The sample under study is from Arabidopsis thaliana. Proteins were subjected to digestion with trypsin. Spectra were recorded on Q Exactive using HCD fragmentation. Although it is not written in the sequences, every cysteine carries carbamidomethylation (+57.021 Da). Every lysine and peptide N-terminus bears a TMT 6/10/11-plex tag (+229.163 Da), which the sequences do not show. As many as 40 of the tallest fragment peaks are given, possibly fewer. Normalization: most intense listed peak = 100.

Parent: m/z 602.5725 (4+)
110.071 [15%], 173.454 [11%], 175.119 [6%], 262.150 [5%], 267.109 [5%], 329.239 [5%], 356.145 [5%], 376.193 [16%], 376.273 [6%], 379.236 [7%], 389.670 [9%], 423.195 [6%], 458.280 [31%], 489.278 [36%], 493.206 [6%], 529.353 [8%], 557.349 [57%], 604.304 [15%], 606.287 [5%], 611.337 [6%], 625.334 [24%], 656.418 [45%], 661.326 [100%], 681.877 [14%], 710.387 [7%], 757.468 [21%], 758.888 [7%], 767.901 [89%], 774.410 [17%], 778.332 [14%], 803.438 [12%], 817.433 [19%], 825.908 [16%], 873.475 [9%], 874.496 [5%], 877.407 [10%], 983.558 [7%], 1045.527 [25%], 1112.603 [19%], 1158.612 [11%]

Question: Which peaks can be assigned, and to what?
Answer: 175.119 [y1] | 262.150 [y2] | 376.193 [y3] | 489.278 [y4] | 604.304 [y5] | 661.326 [y6] | 774.410 [y7] | 873.475 [y8] | 1045.527 [y10] | 1158.612 [y11] | 825.908 [y15++] | 329.239 [b1] | 458.280 [b2] | 557.349 [b3] | 656.418 [b4] | 757.468 [b5] | 983.558 [b7] | 1112.603 [b8] | 625.334 [b9++] | 681.877 [b10++] | 710.387 [b11++] | 767.901 [b12++] | 817.433 [b13++] | 529.353 [a3] | 267.109 [internal EH] | 356.145 [internal PEE] | 423.195 [internal HLGD] | 493.206 [internal PEEH] | 606.287 [internal PEEHL] | 110.071 [imm(H)]

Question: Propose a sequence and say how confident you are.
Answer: VEVVTPEEHLGDVIGDLNSR [99%]

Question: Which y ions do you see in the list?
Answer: y1, y2, y3, y4, y5, y6, y7, y8, y10, y11 and y15.